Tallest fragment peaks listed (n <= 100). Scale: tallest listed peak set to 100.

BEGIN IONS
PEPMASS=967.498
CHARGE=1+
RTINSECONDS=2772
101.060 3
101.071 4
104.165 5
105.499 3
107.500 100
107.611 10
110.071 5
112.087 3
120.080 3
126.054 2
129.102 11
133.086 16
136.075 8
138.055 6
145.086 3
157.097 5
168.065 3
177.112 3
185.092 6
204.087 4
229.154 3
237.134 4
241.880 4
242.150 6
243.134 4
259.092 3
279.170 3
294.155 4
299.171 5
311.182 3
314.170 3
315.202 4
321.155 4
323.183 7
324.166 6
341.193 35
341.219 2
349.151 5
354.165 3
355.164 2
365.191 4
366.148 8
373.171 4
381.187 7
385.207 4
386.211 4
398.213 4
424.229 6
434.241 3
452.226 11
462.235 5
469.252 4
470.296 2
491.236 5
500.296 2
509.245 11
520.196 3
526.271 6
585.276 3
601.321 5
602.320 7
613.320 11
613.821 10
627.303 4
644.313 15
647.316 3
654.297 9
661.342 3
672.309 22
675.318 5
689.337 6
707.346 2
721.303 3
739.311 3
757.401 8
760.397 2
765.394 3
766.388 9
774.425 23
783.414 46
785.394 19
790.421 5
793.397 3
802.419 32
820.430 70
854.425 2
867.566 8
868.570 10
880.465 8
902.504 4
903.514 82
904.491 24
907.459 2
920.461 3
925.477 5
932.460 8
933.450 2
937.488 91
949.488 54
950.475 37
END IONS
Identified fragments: 112.09 -> imm. R-NH3 | 120.08 -> imm. F | 136.08 -> imm. Y | 157.10 -> a2 | 185.09 -> b2 | 279.17 -> y2 | 311.18 -> int(PRG) | 341.19 -> b3 | 349.15 -> int(GAGY) | 381.19 -> b4-NH3 | 398.21 -> b4 | 452.23 -> b5-NH3 | 469.25 -> b5 | 509.25 -> b6-NH3 | 526.27 -> b6 | 661.34 -> a7 | 672.31 -> b7-NH3 | 689.34 -> b7 | 766.39 -> y7-NH3 | 774.43 -> a8 | 783.41 -> y7 | 785.39 -> b8-NH3 | 802.42 -> b8 | 880.47 -> y8 | 949.49 -> parent-H2O | 950.48 -> parent-NH3
Best match: SPRGAGYLF - 99%
Molecular formula: C45H66N12O12
Calculated monoisotopic mass: 966.4923 Da
Intensity explained: 35%
Bond coverage: 8 of 8
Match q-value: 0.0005
From protein: Serine/threonine-protein phosphatase 4 catalytic subunit (PPP4C, P60510)
Residues: 209-217
Precursor neutral mass: 966.491 Da

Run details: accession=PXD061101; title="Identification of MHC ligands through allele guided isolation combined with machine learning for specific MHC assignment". organism=Homo sapiens. The study tests how the acetonitrile concentration used to elute MHC class I ligands from C18 cartridges changes which ligands are recovered, including modified peptides and allele-specific ligands. Immunoprecipitated MHC eluates from one cell line lysate were split and eluted with 5%, 20%, 35%, 50% acetonitrile or a sequential mix. The data also support a new MHC class I ligand prediction algorithm. W6/32 immunoprecipitation of MHC class I from CHAPS lysates, TFA elution, split onto C18 Sep-Pak with 5/20/35/50% ACN or sequential elution, C18 desalting; nanoLC (EASY-nLC 1200, C18-AQ, 44 min) on Orbitrap Exploris 480 / Q Exactive, DDA. Sample details: strain: LP-1; material: cell line MHC class I immunopeptides; extract: 35% acetonitrile C18 elution. Which protease was used? None; the peptides were measured undigested. Spectra were acquired by HCD fragmentation.